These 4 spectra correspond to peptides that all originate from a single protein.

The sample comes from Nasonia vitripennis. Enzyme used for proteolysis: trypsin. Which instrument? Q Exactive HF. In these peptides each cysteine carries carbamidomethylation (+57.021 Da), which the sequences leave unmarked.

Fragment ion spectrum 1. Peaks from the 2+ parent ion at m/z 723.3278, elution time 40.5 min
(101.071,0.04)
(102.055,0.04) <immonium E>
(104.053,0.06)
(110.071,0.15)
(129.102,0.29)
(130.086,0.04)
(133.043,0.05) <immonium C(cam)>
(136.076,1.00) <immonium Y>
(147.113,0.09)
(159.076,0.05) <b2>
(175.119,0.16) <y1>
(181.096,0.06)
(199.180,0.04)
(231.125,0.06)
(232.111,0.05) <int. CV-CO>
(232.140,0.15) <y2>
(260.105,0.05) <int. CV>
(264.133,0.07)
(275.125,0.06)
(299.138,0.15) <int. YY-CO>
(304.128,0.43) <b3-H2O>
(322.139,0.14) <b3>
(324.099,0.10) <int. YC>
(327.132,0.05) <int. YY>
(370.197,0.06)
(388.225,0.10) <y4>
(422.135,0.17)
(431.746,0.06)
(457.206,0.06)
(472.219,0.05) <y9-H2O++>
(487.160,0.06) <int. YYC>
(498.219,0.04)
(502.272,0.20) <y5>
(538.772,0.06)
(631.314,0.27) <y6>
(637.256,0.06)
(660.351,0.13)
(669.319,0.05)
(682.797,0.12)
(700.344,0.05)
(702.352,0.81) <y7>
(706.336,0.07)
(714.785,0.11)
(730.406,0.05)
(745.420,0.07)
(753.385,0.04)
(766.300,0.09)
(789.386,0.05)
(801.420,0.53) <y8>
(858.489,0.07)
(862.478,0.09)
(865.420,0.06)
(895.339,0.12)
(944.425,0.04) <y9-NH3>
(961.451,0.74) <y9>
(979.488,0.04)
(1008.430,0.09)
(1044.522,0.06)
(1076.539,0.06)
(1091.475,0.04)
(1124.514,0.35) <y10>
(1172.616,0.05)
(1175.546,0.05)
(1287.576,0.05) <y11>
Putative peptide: GTYYCVAENGVGR
Assignment confidence: 0.99

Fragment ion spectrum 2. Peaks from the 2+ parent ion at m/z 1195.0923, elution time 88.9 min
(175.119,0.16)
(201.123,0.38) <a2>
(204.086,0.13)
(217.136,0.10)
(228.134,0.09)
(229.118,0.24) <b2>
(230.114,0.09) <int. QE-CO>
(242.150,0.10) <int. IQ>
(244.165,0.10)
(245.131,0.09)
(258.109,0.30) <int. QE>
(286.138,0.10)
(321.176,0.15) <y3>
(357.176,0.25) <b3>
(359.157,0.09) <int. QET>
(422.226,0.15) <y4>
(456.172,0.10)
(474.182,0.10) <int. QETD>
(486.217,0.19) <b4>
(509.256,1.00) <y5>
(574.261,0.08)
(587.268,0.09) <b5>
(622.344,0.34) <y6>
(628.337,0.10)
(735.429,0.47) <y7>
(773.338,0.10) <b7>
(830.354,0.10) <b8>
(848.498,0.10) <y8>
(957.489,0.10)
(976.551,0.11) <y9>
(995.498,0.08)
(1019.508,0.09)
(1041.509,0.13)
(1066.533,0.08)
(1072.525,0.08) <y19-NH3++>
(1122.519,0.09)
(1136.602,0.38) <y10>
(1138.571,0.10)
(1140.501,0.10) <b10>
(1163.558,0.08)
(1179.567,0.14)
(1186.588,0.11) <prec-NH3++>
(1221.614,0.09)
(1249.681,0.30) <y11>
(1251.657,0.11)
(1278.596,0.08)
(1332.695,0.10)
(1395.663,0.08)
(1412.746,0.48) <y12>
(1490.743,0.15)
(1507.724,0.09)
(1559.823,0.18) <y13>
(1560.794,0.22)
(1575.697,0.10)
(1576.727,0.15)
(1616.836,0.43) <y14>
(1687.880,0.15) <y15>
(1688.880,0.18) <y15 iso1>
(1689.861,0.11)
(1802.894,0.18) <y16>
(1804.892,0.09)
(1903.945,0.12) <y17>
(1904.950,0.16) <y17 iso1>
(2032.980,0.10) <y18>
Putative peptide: DIQETDAGFYLCQILISTSSK
Assignment confidence: 0.90

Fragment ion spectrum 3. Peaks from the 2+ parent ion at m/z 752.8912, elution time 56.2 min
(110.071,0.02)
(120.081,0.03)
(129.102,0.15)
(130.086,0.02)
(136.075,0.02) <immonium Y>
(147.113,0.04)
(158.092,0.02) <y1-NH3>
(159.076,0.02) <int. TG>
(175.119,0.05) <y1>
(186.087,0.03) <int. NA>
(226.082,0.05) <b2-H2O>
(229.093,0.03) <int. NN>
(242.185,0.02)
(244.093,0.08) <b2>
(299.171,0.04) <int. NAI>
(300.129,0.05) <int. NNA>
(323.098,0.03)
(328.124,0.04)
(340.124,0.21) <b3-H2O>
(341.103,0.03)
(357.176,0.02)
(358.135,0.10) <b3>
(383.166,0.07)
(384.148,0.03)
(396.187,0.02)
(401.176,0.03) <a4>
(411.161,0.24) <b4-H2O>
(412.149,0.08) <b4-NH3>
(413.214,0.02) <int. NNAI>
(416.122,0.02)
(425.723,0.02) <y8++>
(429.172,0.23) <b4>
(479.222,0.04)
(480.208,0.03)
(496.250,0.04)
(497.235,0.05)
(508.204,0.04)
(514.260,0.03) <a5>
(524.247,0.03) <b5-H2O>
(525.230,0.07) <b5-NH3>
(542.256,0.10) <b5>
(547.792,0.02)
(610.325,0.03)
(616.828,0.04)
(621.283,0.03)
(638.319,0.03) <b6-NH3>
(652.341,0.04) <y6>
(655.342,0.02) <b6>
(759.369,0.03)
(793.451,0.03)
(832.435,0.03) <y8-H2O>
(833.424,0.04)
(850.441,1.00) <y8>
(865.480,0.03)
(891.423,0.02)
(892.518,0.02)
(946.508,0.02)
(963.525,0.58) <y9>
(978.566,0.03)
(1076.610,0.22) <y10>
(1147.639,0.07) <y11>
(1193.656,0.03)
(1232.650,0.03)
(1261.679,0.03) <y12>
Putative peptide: ENNAILPTGGSIYR
Assignment confidence: 0.99

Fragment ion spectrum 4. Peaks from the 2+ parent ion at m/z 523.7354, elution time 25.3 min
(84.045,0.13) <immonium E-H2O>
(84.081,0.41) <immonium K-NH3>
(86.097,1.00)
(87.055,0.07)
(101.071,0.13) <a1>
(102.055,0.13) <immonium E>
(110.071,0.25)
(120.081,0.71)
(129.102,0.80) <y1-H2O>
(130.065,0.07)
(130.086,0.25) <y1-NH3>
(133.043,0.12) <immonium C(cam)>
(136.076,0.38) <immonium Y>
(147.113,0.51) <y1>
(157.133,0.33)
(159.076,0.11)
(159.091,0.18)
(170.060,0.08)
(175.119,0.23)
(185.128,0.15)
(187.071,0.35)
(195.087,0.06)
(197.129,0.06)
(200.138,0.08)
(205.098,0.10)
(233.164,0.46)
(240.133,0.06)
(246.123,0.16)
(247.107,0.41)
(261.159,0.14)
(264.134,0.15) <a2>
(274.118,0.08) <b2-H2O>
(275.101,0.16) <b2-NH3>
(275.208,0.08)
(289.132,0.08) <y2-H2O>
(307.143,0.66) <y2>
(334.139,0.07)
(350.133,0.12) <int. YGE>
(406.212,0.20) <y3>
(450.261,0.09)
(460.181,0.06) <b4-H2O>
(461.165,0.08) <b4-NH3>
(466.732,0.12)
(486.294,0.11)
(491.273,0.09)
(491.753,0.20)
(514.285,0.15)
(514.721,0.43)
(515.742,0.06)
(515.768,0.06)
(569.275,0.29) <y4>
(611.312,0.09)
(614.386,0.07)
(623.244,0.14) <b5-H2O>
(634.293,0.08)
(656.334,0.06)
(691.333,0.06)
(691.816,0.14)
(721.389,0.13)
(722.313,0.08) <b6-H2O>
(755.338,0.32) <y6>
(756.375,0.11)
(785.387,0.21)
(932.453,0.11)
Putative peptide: QYGEYVCK
Assignment confidence: 0.99

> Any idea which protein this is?
Ig-like domain-containing protein (100121356, A0A7M7GEW9).

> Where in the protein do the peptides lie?
DIQETDAGFYLCQILISTSSK (98-118), ENNAILPTGGSIYR (168-181), GTYYCVAENGVGR (196-208), QYGEYVCK (293-300).

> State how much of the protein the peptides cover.
The sequence coverage is 56 of 361 residues, equal to 16%.